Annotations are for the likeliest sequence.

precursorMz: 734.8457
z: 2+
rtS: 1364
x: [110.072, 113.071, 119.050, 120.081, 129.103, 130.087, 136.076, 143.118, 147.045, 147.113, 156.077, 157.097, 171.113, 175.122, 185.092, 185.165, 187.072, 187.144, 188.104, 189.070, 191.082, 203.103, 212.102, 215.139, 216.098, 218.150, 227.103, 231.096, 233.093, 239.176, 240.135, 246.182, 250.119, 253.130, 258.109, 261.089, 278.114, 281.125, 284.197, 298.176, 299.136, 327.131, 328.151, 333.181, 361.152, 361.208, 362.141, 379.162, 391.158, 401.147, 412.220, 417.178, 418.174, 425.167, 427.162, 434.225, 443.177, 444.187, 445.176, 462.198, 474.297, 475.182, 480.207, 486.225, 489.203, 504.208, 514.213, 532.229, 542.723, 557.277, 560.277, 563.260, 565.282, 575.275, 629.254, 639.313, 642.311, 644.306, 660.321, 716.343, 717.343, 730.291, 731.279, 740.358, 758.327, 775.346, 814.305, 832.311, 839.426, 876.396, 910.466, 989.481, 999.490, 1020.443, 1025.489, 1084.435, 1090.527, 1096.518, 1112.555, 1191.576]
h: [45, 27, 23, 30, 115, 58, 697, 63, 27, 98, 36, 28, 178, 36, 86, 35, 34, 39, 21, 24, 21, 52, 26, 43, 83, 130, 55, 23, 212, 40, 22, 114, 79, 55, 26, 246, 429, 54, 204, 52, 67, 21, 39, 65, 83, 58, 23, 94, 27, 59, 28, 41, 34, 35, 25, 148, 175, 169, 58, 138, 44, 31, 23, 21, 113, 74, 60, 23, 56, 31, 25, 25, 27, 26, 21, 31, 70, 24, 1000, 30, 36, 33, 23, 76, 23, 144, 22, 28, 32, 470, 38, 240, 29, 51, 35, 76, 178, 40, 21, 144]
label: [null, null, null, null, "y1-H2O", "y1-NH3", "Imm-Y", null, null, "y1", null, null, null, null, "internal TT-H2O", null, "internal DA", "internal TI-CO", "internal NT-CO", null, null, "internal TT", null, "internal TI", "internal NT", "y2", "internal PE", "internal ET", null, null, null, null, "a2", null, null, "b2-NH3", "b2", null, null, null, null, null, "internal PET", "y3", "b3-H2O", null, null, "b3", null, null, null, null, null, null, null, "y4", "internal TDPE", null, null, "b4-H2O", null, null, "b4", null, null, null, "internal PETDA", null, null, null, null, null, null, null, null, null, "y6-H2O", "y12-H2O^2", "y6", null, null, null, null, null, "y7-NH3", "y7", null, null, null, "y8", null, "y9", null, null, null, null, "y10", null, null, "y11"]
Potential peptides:
1. YNTTITDPETDAK	99%
Molecular formula: C62H97N15O26
Calculated mass: 1467.6729 Da
Error: +2.7 ppm
Bond coverage: 10 of 12
Order not shown by the fragments: Y1-N2, P8-E9

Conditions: The digestion used trypsin. Instrument for these spectra: Q Exactive.